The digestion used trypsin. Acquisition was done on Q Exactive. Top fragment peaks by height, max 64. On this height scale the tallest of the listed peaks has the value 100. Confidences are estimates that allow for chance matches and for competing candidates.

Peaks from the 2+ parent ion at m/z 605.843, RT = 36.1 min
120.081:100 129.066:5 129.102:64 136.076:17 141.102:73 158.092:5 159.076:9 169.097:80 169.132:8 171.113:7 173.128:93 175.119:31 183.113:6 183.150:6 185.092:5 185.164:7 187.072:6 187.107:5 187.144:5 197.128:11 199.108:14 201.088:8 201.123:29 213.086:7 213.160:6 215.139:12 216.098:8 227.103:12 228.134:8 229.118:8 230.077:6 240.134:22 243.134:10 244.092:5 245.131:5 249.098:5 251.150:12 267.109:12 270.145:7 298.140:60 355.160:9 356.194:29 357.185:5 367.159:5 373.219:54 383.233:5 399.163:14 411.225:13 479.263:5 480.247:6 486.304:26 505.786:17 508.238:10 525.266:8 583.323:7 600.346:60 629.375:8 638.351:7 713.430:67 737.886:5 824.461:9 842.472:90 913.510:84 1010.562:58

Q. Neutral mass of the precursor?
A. By the relation M = (m/z − 1.00728) × 2, M is 1209.671 Da.

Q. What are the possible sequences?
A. SLPAELNLPTR
Assignment confidence: 99%

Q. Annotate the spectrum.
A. 141.10 internal PA-CO, 158.09 y1-NH3, 169.10 internal PA, 171.11 internal PT-CO, 173.13 a2, 175.12 y1, 183.11 b2-H2O, 199.11 internal PT, 201.09 internal AE, 201.12 b2, 215.14 internal EL-CO, 228.13 internal LN, 243.13 internal EL, 298.14 internal PAE, 356.19 y3-NH3, 373.22 y3, 411.23 internal LPAE, 480.25 b5-H2O, 486.30 y4, 505.79 y9++, 525.27 internal PAELN, 583.32 y5-NH3, 600.35 y5, 638.35 internal PAELNL, 713.43 y6, 824.46 y7-H2O, 842.47 y7, 913.51 y8, 1010.56 y9

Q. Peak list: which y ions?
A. y1, y3, y4, y5, y6, y7, y8 and y9.

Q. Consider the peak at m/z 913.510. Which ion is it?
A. m/z 913.510 corresponds to y8, i.e. the last 8 residues (AELNLPTR), charge 1+.

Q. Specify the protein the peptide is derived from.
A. Uncharacterized protein (AA0117_g1295, A0A177DY15, Alternaria alternata), residues 73 to 83.